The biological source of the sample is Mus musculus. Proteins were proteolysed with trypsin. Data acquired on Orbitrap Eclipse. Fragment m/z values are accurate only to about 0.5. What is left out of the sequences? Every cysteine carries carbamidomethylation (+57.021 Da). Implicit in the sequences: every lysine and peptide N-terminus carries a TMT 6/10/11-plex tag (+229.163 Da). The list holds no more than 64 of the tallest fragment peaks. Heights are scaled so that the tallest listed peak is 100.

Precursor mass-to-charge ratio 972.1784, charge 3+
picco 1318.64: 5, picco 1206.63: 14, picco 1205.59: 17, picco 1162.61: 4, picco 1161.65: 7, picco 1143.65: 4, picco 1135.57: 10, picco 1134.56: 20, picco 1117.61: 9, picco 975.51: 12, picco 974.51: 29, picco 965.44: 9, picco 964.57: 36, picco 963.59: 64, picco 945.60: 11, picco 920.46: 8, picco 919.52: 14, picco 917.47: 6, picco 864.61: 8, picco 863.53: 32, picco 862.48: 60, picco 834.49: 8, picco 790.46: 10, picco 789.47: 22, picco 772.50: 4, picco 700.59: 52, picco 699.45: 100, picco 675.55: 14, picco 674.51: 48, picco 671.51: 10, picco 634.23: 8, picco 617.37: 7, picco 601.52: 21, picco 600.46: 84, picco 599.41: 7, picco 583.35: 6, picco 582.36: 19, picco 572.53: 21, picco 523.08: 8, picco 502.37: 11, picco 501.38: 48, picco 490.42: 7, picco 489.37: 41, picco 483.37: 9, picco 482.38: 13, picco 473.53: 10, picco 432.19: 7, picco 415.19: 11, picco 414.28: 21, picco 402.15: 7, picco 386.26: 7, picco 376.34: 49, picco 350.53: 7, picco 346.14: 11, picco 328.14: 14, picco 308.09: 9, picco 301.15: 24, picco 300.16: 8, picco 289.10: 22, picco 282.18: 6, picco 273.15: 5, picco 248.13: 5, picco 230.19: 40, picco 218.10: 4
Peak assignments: 273.15 is a1, 301.15 is b1, 376.34 is y1, 386.26 is a2, 414.28 is b2, 482.38 is b7(2+), 489.37 is y2, 490.42 is y2 isotope, 501.38 is b3, 502.37 is b3 isotope, 582.36 is b4-18, 583.35 is b4-18 isotope, 599.41 is y3-18, 600.46 is b4, 601.52 is b4 isotope, 617.37 is y3, 674.51 is y4, 675.55 is y4 isotope, 699.45 is b5, 700.59 is b5 isotope, 772.50 is y5-17, 789.47 is y5, 790.46 is y5 isotope, 834.49 is a6, 862.48 is b6, 863.53 is b6 isotope, 917.47 is y6, 945.60 is b7-18, 963.59 is b7, 964.57 is b7 isotope, 974.51 is y7, 975.51 is y7 isotope, 1117.61 is y8-17, 1134.56 is y8, 1135.57 is y8 isotope, 1143.65 is b9-18, 1161.65 is b9, 1162.61 is b9 isotope, 1205.59 is y9, 1206.63 is y9 isotope, 1318.64 is y10
Match: ALSVVYTPTFCQLACGQDGQLK
Confidence: 99%
Calculated mass: 2913.5134 Da | Matched intensity: 79% | Backbone bonds with an ion: 18 of 21 | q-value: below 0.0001 | Protein match: Ribonucleoprotein PTB-binding 1 (Raver1, Q9CW46) | Residues the ladder does not order: P8-T9, F10-Q12